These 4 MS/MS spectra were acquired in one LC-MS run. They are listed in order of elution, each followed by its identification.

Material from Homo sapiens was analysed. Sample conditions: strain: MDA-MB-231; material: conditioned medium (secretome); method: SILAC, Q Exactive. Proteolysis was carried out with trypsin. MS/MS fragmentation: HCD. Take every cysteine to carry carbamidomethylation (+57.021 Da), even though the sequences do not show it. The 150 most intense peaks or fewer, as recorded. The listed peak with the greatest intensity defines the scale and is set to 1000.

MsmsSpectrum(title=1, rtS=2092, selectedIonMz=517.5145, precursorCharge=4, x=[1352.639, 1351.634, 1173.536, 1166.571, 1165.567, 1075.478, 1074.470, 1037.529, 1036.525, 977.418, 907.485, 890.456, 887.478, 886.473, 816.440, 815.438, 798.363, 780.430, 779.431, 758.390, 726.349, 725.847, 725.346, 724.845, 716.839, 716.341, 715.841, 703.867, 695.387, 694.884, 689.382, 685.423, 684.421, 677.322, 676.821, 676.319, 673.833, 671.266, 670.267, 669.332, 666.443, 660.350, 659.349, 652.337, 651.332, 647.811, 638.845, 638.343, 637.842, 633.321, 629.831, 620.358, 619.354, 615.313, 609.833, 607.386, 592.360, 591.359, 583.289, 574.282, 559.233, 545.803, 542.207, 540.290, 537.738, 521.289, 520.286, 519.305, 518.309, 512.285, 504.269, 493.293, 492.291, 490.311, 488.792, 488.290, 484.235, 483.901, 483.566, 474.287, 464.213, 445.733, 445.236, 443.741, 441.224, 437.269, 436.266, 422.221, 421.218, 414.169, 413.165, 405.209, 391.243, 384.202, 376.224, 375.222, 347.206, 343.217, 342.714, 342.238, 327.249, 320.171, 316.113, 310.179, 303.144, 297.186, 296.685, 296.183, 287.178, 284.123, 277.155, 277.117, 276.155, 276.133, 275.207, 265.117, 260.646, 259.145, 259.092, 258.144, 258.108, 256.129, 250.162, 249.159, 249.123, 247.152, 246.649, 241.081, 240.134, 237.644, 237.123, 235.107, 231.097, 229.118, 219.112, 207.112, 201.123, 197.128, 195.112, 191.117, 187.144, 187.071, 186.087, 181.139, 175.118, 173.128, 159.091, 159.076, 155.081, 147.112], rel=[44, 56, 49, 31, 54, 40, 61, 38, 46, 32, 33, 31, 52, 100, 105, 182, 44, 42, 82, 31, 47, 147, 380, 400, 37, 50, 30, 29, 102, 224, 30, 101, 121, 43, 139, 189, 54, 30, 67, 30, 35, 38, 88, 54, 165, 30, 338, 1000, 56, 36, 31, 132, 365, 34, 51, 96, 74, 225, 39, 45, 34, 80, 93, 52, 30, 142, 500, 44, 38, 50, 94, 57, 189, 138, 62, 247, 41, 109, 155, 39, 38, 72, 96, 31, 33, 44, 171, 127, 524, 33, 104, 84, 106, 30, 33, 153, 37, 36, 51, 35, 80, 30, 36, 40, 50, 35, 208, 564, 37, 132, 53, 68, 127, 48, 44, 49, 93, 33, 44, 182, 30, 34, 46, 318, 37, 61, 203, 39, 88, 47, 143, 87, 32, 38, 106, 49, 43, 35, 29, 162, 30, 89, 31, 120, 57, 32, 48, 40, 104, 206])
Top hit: TYRVVPGEEEQKFEVEK, very high
Assignments:
147.112: y1+
237.123: a2+
258.144: y2-H2O+
259.145: y2-H2O+ M+1
260.646: b4++
265.117: b2+
276.155: y2+
277.155: y2+ M+1
284.123: internal PGE
310.179: b5++
316.113: internal GEE
375.222: y3+
376.224: y3+ M+1
405.209: internal KFE
413.165: internal PGEE
414.169: internal PGEE M+1
421.218: b3+
422.221: b3+ M+1
483.566: y12+++
483.901: y12+++ M+1
484.235: y12+++ M+2
492.291: a4+
493.293: a4+ M+1
504.269: y4+
518.309: internal YRVV
520.286: b4+
521.289: b4+ M+1
542.207: internal PGEEE
574.282: y9-H2O++
583.289: y9++
591.359: a5+
592.360: a5+ M+1
619.354: b5+
620.358: b5+ M+1
633.321: y5-H2O+
647.811: y10++
651.332: y5+
652.337: y5+ M+1
670.267: internal PGEEEQ
671.266: internal PGEEEQ M+1
676.319: y11++
676.821: y11++ M+1
677.322: y11++ M+2
715.841: y12-H2O++
716.341: y12-H2O++ M+1
716.839: y12-H2O++ M+2
724.845: y12++
725.346: y12++ M+1
725.847: y12++ M+2
726.349: y12++ M+3
779.431: y6+
780.430: y6+ M+1
890.456: y7-NH3+
907.485: y7+
1036.525: y8+
1037.529: y8+ M+1
1165.567: y9+
1166.571: y9+ M+1
1351.634: y11+
1352.639: y11+ M+1

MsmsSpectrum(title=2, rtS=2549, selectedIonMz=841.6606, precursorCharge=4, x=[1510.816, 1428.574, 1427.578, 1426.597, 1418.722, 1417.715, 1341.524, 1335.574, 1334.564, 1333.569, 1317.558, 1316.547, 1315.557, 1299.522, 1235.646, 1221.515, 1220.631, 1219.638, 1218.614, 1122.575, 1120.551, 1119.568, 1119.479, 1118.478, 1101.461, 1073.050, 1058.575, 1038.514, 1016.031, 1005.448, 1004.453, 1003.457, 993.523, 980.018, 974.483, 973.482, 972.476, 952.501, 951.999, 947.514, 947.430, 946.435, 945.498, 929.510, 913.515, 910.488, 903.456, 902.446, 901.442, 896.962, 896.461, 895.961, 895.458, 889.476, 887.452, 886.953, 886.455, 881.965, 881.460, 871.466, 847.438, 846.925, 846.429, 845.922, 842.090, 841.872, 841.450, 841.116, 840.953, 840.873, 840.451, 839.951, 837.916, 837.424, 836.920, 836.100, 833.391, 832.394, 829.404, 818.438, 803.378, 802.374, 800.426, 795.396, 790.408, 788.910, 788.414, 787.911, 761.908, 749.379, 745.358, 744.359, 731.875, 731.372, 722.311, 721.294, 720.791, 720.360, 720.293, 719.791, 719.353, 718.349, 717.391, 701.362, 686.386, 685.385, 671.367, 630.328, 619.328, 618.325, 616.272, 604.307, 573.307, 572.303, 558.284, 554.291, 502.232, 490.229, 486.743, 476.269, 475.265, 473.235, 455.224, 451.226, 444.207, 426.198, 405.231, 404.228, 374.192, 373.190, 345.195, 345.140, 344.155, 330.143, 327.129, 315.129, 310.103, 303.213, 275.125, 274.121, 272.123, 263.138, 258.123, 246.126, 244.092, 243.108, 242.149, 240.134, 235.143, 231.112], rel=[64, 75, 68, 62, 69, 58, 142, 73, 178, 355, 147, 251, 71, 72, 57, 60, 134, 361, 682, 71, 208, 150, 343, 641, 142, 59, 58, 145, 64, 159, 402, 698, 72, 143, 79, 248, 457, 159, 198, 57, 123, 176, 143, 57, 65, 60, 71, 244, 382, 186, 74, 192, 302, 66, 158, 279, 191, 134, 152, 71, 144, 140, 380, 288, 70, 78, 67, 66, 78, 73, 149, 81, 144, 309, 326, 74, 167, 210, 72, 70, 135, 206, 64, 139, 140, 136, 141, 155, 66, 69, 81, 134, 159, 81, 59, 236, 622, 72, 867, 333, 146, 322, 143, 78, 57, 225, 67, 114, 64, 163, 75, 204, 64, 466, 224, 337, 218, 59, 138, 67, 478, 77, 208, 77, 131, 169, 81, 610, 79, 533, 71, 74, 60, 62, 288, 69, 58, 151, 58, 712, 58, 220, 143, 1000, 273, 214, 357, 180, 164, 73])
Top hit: CLAENAGDVAFVKDVTVLQNTDGNNNEAWAK, high
Assignments:
243.108: internal NAG
244.092: internal AGD
246.126: a2+
272.123: internal GDV
274.121: b2+
275.125: b2+ M+1
315.129: internal AEN
344.155: internal QNT
404.228: y3+
405.231: y3+ M+1
475.265: y4+
476.269: y4+ M+1
502.232: y9++
604.307: y5+
718.349: y6+
719.353: y6+ M+1
720.360: y6+ M+2
722.311: y13-H2O++
832.394: y7+
833.391: y7+ M+1
946.435: y8+
947.430: y8+ M+1
1003.457: y9+
1004.453: y9+ M+1
1005.448: y9+ M+2
1101.461: y10-NH3+
1118.478: y10+
1119.479: y10+ M+1
1315.557: y12-H2O+
1316.547: y12-NH3+
1317.558: y12-NH3+ M+1
1333.569: y12+
1334.564: y12+ M+1
1335.574: y12+ M+2

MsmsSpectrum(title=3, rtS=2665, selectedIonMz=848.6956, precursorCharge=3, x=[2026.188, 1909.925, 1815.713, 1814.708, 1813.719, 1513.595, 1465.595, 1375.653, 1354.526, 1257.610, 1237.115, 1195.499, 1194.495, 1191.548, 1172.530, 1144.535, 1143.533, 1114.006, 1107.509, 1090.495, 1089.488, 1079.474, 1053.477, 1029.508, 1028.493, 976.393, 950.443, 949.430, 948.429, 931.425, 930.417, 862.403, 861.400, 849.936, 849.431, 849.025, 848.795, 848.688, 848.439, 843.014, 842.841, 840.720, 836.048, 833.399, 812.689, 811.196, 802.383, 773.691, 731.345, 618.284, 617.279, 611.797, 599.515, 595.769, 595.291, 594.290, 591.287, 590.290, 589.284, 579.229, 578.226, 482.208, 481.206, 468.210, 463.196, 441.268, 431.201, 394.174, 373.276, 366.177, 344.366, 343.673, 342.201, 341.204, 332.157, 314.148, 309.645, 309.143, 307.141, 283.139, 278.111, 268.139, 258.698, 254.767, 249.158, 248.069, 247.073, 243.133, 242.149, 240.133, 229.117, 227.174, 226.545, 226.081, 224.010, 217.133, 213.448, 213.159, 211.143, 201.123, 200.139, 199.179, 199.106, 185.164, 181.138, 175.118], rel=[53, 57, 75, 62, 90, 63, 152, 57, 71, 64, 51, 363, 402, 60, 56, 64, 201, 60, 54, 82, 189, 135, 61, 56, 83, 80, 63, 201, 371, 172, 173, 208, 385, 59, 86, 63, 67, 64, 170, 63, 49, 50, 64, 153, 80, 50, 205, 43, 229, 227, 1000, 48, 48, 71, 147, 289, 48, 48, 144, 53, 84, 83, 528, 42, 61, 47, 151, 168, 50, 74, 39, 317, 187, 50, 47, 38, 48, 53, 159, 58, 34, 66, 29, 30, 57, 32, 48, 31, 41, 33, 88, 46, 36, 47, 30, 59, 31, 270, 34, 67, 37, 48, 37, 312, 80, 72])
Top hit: (-17.03)-QRYWPFSMDCTGTEAHISSCK, very high
Assignments:
201.123: internal IS
247.073: internal MD
248.069: internal SC
268.139: b2+
307.141: y2+
309.143: b4++
314.148: internal PFS-H2O
332.157: internal PFS
366.177: y6++
394.174: y3+
431.201: b3+
463.196: y4-H2O+
481.206: y4+
482.208: y4+ M+1
578.226: internal PFSMD
579.229: internal PFSMD M+1
589.284: a4+
590.290: a4+ M+1
594.290: y5+
595.291: y5+ M+1
595.769: y11++
617.279: b4+
618.284: b4+ M+1
731.345: y6+
802.383: y7+
833.399: a6+
843.014: parent-NH3+++
848.688: parent+++
849.025: parent+++ M+1
861.400: b6+
862.403: b6+ M+1
930.417: b7-H2O+
931.425: b7-H2O+ M+1
948.429: b7+
949.430: b7+ M+1
1079.474: b8+
1089.488: y10+
1090.495: y10+ M+1
1172.530: y11-H2O+
1194.495: b9+
1195.499: b9+ M+1
1354.526: b10+
1465.595: y13+
1813.719: b15+
1814.708: b15+ M+1
1815.713: b15+ M+2

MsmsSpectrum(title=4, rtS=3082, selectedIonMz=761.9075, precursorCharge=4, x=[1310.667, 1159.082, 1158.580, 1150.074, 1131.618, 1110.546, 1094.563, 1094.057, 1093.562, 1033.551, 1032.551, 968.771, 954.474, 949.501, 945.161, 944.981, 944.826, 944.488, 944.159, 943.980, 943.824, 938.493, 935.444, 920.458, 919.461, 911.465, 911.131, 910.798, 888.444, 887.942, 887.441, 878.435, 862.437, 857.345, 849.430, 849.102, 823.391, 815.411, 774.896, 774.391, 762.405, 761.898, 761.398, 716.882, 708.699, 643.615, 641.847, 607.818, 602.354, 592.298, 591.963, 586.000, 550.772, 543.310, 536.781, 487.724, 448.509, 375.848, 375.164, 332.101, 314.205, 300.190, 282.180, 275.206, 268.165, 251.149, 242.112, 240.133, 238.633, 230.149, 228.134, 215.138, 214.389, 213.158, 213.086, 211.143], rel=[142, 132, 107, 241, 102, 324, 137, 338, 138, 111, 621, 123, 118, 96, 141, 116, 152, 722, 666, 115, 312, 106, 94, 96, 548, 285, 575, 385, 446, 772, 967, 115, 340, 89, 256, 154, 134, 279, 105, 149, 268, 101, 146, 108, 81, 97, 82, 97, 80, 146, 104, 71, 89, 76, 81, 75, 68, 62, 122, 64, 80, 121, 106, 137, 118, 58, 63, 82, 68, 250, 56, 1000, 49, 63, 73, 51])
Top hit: TLVSVTKEGLELPEDEEEKKKQEEKK picked at isotope +1, high
Assignments:
215.138: b2+
275.206: y2+
282.180: internal LVS-H2O
300.190: internal LVS
314.205: b3+
591.963: y14+++
592.298: y14+++ M+1
716.882: y11++
774.391: y12++
774.896: y12++ M+1
862.437: b16-NH3++
878.435: y14-H2O++
887.441: y14++
887.942: y14++ M+1
888.444: y14++ M+2
910.798: y23+++
911.131: y23+++ M+1
911.465: y23+++ M+2
943.824: y24+++
943.980: y15++
944.159: y24+++ M+1
944.488: y24+++ M+2
944.826: y24+++ M+3
1093.562: y18++
1094.057: y18++ M+1
1094.563: y18++ M+2